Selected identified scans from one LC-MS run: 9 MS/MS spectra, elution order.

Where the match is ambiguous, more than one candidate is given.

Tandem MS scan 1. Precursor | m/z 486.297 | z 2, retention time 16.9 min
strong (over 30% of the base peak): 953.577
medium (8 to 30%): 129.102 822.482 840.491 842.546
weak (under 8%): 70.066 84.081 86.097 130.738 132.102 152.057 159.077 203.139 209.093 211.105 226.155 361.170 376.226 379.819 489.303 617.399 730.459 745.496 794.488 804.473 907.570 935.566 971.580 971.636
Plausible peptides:
- EPKKKASAL - high
Modified residues: none
Elemental formula: C43H78N12O13
Calculated mass: 970.5811 Da
Intensity explained: 30%
Bond coverage: 6 of 8
Marked peaks: 132.10 (y1), 203.14 (y2), 489.30 (y5), 617.40 (y6), 745.50 (y7), 842.55 (y8), 840.49 (b8), 209.09 (b2-H2O), 376.23 (b7-H2O^2+), 822.48 (b8-H2O), 70.07 (immonium P), 84.08 (immonium K-NH3), 86.10 (immonium L/I)

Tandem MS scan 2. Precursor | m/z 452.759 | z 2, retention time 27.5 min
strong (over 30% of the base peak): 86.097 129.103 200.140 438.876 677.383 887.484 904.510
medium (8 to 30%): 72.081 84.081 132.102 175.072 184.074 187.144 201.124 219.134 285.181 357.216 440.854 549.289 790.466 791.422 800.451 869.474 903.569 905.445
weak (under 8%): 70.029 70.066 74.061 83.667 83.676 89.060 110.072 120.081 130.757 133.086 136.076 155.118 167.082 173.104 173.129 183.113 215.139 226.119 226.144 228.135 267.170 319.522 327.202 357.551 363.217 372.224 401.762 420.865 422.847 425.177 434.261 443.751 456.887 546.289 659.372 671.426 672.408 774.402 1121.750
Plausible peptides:
- NLKDKSSL - high
Modified residues: none
Elemental formula: C38H69N11O14
Calculated mass: 903.5025 Da
Intensity explained: 44%
Bond coverage: 6 of 7
Marked peaks: 132.10 (y1), 219.13 (y2), 434.26 (y4), 549.29 (y5), 677.38 (y6), 790.47 (y7), 228.14 (b2), 201.12 (y2-H2O), 659.37 (y6-H2O), 200.14 (a2), 443.75 (p-H2O^2+), 904.51 (p), 357.22 (int. LKD), 372.22 (int. KDK), 84.08 (immonium K-NH3), 86.10 (immonium L/I)

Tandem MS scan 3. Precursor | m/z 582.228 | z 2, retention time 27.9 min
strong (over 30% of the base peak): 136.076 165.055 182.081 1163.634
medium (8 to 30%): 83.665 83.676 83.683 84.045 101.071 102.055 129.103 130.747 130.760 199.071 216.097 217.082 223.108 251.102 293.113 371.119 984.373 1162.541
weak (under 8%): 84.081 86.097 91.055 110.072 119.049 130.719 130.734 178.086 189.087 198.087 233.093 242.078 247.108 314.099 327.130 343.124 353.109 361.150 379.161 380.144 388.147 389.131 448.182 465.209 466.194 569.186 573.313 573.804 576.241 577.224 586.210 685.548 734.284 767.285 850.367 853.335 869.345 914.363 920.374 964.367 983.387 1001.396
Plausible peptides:
- YSQSQGDSEY - high
Modified residues: none
Elemental formula: C48H66N12O22
Calculated mass: 1162.4415 Da
Intensity explained: 55%
Bond coverage: 5 of 9
Marked peaks: 182.08 (y1), 251.10 (b2), 379.16 (b3), 466.19 (b4), 853.34 (b8), 293.11 (y2-H2O), 380.14 (y3-H2O), 767.29 (y7-H2O), 233.09 (b2-H2O), 361.15 (b3-H2O), 448.18 (b4-H2O), 576.24 (b5-H2O), 577.22 (b5-NH3), 964.37 (b9-H2O), 223.11 (a2), 189.09 (int. SE-CO), 198.09 (int. SQ-H2O), 199.07 (int. SE-H2O), 216.10 (int. SQ), 217.08 (int. SE), 388.15 (int. SQGD), 389.13 (int. GDSE), 84.05 (immonium E-H2O), 101.07 (immonium Q), 102.06 (immonium E), 136.08 (immonium Y)
Probably co-isolated: YSDM(ox)REANY (2+, m/z 582.73): 869.35 (b7), 914.36 (y7), 983.39 (b8), 1001.40 (y8)

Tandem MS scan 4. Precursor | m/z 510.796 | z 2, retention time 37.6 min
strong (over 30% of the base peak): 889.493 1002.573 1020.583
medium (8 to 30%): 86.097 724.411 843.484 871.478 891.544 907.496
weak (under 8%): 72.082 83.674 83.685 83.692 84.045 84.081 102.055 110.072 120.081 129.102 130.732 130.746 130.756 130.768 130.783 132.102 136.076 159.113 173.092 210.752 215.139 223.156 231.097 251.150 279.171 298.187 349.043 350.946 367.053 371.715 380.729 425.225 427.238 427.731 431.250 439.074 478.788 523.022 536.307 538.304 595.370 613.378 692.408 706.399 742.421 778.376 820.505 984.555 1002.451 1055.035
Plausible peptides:
- EAKRKEFL - high
Modified residues: none
Elemental formula: C46H77N13O13
Calculated mass: 1019.5764 Da
Intensity explained: 53%
Bond coverage: 7 of 7
Marked peaks: 132.10 (y1), 279.17 (y2), 536.31 (y4), 692.41 (y5), 820.51 (y6), 891.54 (y7), 613.38 (b5), 742.42 (b6), 371.72 (b6^2+), 889.49 (b7), 595.37 (b5-H2O), 298.19 (b5-H2O^2+), 724.41 (b6-H2O), 871.48 (b7-H2O), 102.06 (a1), 173.09 (a2), 1020.58 (p), 84.05 (immonium E-H2O), 84.08 (immonium K-NH3), 86.10 (immonium L/I), 120.08 (immonium F)

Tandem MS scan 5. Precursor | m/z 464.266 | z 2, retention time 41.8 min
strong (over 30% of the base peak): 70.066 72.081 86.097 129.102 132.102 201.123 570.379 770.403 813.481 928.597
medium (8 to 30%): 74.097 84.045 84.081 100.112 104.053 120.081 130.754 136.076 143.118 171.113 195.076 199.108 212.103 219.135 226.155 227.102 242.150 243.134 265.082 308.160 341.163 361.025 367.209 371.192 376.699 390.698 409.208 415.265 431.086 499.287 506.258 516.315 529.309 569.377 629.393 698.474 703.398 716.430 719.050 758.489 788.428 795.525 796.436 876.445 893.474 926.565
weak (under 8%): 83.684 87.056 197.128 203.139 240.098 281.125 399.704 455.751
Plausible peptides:
- NPSLKQQL - high
Modified residues: none
Elemental formula: C40H70N12O13
Calculated mass: 926.5185 Da
Intensity explained: 40%
Bond coverage: 5 of 7
Marked peaks: 132.10 (y1), 516.32 (y4), 629.39 (y5), 716.43 (y6), 813.48 (y7), 212.10 (b2), 796.44 (b7), 242.15 (y2-H2O), 243.13 (y2-NH3), 371.19 (y3-NH3), 499.29 (y4-NH3), 195.08 (b2-NH3), 281.13 (b3-H2O), 87.06 (a1), 455.75 (p-NH3^2+), 70.07 (immonium P), 84.05 (immonium Q-NH3), 84.08 (immonium K-NH3), 86.10 (immonium L/I)

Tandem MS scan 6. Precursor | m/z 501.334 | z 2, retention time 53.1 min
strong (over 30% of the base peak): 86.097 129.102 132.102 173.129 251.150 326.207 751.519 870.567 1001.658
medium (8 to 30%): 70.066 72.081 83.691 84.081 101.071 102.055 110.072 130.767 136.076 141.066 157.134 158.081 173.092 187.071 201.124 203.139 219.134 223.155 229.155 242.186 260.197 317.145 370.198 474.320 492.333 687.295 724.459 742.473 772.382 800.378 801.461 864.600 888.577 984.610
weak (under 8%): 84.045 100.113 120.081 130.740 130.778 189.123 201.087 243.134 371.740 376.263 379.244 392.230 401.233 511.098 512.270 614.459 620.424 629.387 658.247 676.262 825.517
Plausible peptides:
- HLHIKIKL - high
Modified residues: none
Elemental formula: C48H84N14O9
Calculated mass: 1000.6546 Da
Intensity explained: 50%
Bond coverage: 6 of 7
Marked peaks: 132.10 (y1), 260.20 (y2), 614.46 (y5), 751.52 (y6), 376.26 (y6^2+), 864.60 (y7), 251.15 (b2), 629.39 (b5), 742.47 (b6), 371.74 (b6^2+), 870.57 (b7), 242.19 (y2-H2O), 370.20 (b3-H2O), 724.46 (b6-H2O), 223.16 (a2), 492.33 (p-H2O^2+), 1001.66 (p), 379.24 (int. HIK), 84.08 (immonium K-NH3), 86.10 (immonium L/I), 110.07 (immonium H)

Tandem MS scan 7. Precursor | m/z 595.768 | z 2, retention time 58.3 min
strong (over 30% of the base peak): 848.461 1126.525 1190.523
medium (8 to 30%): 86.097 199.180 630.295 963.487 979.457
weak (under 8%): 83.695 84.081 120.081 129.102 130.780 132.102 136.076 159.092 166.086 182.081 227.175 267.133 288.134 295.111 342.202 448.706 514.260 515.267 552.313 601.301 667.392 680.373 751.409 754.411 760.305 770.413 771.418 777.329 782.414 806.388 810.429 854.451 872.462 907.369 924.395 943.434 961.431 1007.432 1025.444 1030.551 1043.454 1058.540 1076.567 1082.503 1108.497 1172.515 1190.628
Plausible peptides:
- RRSDDM(ox)FTF - fairly high
Modified residues: oxidation on M6
Elemental formula: C50H75N15O17S
Calculated mass: 1189.5186 Da
Intensity explained: 29%
Bond coverage: 5 of 8
Marked peaks: 166.09 (y1), 267.13 (y2), 515.27 (b4), 630.30 (b5), 777.33 (b6), 924.40 (b7), 1025.44 (b8), 760.31 (b6-NH3), 907.37 (b7-NH3), 1007.43 (b8-H2O), 1190.52 (p), 120.08 (immonium F)
Probably co-isolated: LLDPAQRTLY (2+, m/z 595.33): 182.08 (y1), 227.18 (b2), 342.20 (b3), 552.31 (y4), 680.37 (y5), 751.41 (y6), 848.46 (y7), 963.49 (y8), 1076.57 (y9)

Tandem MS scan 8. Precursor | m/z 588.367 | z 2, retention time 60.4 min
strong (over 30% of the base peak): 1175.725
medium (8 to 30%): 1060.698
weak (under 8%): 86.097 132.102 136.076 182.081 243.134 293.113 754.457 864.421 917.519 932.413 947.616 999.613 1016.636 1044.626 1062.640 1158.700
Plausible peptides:
- DLRRKLYVL - fairly high
Modified residues: none
Elemental formula: C54H94N16O13
Calculated mass: 1174.7186 Da
Intensity explained: 85%
Bond coverage: 3 of 8
Marked peaks: 132.10 (y1), 947.62 (y7), 1060.70 (y8), 1044.63 (b8), 1016.64 (a8), 1175.73 (p), 86.10 (immonium L/I), 136.08 (immonium Y)

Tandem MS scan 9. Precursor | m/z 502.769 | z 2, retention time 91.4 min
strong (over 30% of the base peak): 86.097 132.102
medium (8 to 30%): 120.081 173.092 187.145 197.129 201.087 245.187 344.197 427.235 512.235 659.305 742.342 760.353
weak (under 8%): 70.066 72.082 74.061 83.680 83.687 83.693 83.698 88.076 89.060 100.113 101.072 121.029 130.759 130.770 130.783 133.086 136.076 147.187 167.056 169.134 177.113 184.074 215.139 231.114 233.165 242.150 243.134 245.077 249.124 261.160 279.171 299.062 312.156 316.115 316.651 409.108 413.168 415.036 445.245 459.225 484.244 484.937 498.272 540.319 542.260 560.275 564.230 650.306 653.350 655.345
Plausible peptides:
- AEDPVFTIL - high
Modified residues: none
Elemental formula: C47H73N9O15
Calculated mass: 1003.5226 Da
Intensity explained: 69%
Bond coverage: 7 of 8
Marked peaks: 132.10 (y1), 245.19 (y2), 201.09 (b2), 316.12 (b3), 413.17 (b4), 512.24 (b5), 659.31 (b6), 760.35 (b7), 742.34 (b7-H2O), 173.09 (a2), 484.24 (a5), 169.13 (int. PV-CO), 187.15 (int. TI-CO), 197.13 (int. PV), 215.14 (int. TI), 231.11 (int. FT-H2O), 245.08 (int. ED), 249.12 (int. FT), 312.16 (int. DPV), 344.20 (int. PVF), 445.25 (int. PVFT), 459.23 (int. DPVF), 70.07 (immonium P), 72.08 (immonium V), 74.06 (immonium T), 86.10 (immonium L/I), 120.08 (immonium F)

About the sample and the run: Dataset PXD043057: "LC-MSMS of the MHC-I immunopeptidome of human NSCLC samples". The sample analysed here came from Homo sapiens. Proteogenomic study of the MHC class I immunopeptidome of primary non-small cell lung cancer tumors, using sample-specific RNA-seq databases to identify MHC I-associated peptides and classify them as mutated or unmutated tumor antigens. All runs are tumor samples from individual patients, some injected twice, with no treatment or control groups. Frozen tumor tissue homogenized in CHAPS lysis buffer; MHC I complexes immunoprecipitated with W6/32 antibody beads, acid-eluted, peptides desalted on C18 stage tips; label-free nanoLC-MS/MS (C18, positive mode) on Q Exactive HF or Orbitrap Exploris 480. The sample: material: lung tumor tissue; clinical group: non-small cell lung carcinoma; extract: MHC class I immunoprecipitation (W6/32), eluted peptides. No protease was used to prepare these peptides.